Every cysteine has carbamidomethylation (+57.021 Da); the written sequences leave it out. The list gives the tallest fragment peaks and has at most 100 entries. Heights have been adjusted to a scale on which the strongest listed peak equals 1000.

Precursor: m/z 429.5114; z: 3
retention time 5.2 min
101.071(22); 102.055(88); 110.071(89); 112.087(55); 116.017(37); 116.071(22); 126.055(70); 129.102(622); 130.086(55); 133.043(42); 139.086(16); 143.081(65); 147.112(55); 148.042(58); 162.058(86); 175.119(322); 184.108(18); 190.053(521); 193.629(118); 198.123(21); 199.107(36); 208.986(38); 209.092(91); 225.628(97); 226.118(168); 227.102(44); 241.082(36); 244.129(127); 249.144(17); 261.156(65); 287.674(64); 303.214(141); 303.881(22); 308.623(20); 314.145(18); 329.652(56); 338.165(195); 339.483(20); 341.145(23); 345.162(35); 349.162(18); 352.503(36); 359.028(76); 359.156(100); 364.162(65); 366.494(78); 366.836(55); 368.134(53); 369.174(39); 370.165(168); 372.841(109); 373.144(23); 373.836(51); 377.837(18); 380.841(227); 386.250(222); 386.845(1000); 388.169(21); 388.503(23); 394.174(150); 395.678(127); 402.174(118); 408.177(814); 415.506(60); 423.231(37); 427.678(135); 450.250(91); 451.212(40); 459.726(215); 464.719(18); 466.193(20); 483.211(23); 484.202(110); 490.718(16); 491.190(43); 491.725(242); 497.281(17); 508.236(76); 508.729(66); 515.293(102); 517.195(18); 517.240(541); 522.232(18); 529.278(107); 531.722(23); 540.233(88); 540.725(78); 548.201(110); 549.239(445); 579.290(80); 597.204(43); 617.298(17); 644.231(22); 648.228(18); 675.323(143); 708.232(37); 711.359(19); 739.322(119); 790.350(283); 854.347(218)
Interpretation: (ac)-M(ox)DKDCEM(ox)KR
Certainty: secure
PTMs: acetylation on the N-terminus, oxidation on M1 and oxidation on M7
Monoisotopic mass: 1285.5101 Da
Error: +1.8 ppm
Bond coverage: 8 of 8
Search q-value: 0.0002
Taxon: Homo sapiens
Precursor neutral mass: 1285.512 Da
Interpreted peaks: {"175.119": "y1", "303.214": "y2", "450.250": "y3", "225.628": "y3++", "579.290": "y4", "739.322": "y5", "370.165": "y5++", "854.347": "y6", "427.678": "y6++", "491.725": "y7++", "549.239": "y8++", "366.494": "y8+++", "190.053": "b1", "548.201": "b4", "708.232": "b5", "386.250": "y3-CH4SO", "193.629": "y3-CH4SO++", "515.293": "y4-CH4SO", "675.323": "y5-CH4SO", "338.165": "y5-CH4SO++", "790.350": "y6-CH4SO", "395.678": "y6-CH4SO++", "459.726": "y7-CH4SO++", "483.211": "y7-NH3++", "517.240": "y8-CH4SO++", "540.233": "y8-H2O++", "540.725": "y8-NH3++", "241.082": "b2-CH4SO", "369.174": "b3-CH4SO", "484.202": "b4-CH4SO", "644.231": "b5-CH4SO", "162.058": "a1", "408.177": "p-CH4SO+++", "359.156": "int. DKD", "102.055": "imm. E", "112.087": "imm. R-NH3", "133.043": "imm. C(cam)"}

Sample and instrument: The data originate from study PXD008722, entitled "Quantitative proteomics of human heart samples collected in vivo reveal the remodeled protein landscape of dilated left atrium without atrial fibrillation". Origin (species): Homo sapiens. The sample: material: right atrium biopsy; clinical group: mitral valve regurgitation; fraction: 7. Cleavage enzyme: trypsin. Recorded with HCD fragmentation (instrument: Q Exactive).